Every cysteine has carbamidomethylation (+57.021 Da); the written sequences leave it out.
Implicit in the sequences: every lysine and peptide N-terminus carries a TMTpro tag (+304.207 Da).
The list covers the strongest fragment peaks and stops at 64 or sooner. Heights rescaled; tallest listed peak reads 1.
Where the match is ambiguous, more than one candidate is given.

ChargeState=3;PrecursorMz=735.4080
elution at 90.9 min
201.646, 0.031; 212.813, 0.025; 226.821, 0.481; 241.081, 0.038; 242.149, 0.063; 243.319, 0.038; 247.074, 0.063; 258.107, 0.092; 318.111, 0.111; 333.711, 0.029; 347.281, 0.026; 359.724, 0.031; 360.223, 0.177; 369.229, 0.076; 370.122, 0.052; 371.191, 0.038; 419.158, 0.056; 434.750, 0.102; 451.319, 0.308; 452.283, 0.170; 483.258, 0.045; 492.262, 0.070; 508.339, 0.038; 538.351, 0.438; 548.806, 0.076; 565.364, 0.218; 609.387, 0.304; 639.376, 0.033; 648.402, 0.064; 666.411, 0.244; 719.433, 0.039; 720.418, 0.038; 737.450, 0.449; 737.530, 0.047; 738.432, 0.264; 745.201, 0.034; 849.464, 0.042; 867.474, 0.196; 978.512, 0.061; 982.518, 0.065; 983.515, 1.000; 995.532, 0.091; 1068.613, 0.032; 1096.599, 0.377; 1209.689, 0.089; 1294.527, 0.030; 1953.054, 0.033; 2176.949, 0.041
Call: FITAMDLLQEEASK, confident, 99%
Calculated mass: 2203.2056 Da
Intensity explained: 75%
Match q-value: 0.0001
From protein: Exopolysaccharide synthesis protein (exoD, Q6MMB8)
Position in protein: 5-18
Taxon: Bdellovibrio bacteriovorus
Neutral mass: 2203.202 Da
What each peak is:
201.646, 0.031 [?]; 212.813, 0.025 [?]; 226.821, 0.481 [?]; 241.081, 0.038 [?]; 242.149, 0.063 [int(LQ)]; 243.319, 0.038 [?]; 247.074, 0.063 [int(MD)]; 258.107, 0.092 [int(QE)]; 318.111, 0.111 [int(AMD)]; 333.711, 0.029 [?]; 347.281, 0.026 [?]; 359.724, 0.031 [?]; 360.223, 0.177 [?]; 369.229, 0.076 [?]; 370.122, 0.052 [?]; 371.191, 0.038 [int(LQE)]; 419.158, 0.056 [int(TAMD)]; 434.750, 0.102 [?]; 451.319, 0.308 [y1]; 452.283, 0.170 [b1]; 483.258, 0.045 [?]; 492.262, 0.070 [?]; 508.339, 0.038 [?]; 538.351, 0.438 [y2]; 548.806, 0.076 [?]; 565.364, 0.218 [b2]; 609.387, 0.304 [y3]; 639.376, 0.033 [?]; 648.402, 0.064 [b3-H2O]; 666.411, 0.244 [b3]; 719.433, 0.039 [b4-H2O]; 720.418, 0.038 [y4-H2O]; 737.450, 0.449 [b4]; 737.530, 0.047 [?]; 738.432, 0.264 [y4]; 745.201, 0.034 [?]; 849.464, 0.042 [y5-H2O]; 867.474, 0.196 [y5]; 978.512, 0.061 [y6-NH3]; 982.518, 0.065 [?]; 983.515, 1.000 [b6]; 995.532, 0.091 [y6]; 1068.613, 0.032 [a7]; 1096.599, 0.377 [b7]; 1209.689, 0.089 [b8]; 1294.527, 0.030 [?]; 1953.054, 0.033 [?]; 2176.949, 0.041 [?]

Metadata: Sample from Bdellovibrio bacteriovorus HD100. Sample details: strain: HD100 and K-12 MG1655; material: cell pellet; genotype: wild type; medium: Ca/HEPES buffer. The digesting enzyme was trypsin. Instrument used: Orbitrap Fusion Lumos.